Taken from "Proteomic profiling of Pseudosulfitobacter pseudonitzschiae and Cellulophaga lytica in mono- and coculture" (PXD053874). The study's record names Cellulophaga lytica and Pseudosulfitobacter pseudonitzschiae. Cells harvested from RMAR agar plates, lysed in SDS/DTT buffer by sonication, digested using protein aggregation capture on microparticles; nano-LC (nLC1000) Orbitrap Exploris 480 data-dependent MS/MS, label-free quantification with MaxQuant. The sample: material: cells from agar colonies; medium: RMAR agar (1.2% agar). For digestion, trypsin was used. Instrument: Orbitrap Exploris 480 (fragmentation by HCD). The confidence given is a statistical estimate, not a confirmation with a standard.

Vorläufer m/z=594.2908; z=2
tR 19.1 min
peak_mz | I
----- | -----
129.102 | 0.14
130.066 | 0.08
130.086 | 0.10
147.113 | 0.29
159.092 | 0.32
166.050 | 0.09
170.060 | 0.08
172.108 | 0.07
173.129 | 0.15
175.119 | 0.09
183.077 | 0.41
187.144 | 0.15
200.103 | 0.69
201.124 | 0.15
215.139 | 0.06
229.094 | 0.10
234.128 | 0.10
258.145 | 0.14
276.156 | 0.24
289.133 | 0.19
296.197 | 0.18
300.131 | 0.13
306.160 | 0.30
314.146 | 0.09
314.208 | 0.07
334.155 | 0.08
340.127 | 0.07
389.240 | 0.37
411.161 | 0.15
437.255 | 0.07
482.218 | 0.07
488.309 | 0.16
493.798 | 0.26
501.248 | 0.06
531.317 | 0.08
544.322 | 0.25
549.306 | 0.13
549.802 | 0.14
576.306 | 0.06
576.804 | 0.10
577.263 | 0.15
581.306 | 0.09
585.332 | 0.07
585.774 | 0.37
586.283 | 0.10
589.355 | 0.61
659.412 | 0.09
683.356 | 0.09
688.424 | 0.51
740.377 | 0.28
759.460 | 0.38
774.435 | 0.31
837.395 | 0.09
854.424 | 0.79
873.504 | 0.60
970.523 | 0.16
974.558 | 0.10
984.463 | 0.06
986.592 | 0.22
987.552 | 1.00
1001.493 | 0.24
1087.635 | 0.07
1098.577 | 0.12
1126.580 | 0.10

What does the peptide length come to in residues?
It has 10 residues.

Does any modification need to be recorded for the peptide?
No modifications to list.

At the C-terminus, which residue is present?
Arginine, R.

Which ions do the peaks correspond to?
y8: 854.424
parent-NH3++: 585.774
immonium W: 159.092
a2: 306.160
y7: 740.377
y9: 1001.493
internal-NGG: 229.094
y1: 175.119
y8-NH3: 837.395
y6: 683.356
b2: 334.155
y9++: 501.248
y9-NH3: 984.463

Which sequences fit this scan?
WFNGGSNLHR, almost certain, 99%
Likely co-fragmented peptide: AQNNAVTVLEK (2+), giving y1 147.113, b2 200.103, y2 276.156, b3 314.146, y3 389.240, y4 488.309, y5 589.355, y6 688.424, y7 759.460, y8 873.504, y9 987.552